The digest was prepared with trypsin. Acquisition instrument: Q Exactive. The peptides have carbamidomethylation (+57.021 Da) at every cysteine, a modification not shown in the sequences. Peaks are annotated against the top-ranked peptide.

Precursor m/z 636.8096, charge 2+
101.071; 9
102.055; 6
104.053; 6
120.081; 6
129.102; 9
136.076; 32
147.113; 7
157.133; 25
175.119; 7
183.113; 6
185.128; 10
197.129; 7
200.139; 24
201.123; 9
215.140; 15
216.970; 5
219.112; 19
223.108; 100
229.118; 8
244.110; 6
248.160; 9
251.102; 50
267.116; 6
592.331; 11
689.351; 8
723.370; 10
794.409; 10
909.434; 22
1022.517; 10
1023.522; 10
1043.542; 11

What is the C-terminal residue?
Lysine, K.

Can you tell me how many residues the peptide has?
Residues: 12.

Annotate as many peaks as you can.
147.113 = y1 +K, 248.160 = y2 +T, 592.331 = y6, 723.370 = y7 +M, 794.409 = y8 +A, 909.434 = y9 +D, 1022.517 = y10 +L, 251.102 = b2 +SY, 129.102 = y1-H2O, 223.108 = a2, 183.113 = internal VT-H2O, 201.123 = internal VT, 229.118 = internal LD, 104.053 = imm(M), 136.076 = imm(Y), 1023.522 = y10 isotope

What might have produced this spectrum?
SYLDAMSTGVTK
Conf.: 0.99
Other candidates: none found

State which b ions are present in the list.
b2.

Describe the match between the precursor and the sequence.
The m/z should be 636.8107 in theory, so the error is -1.7 ppm.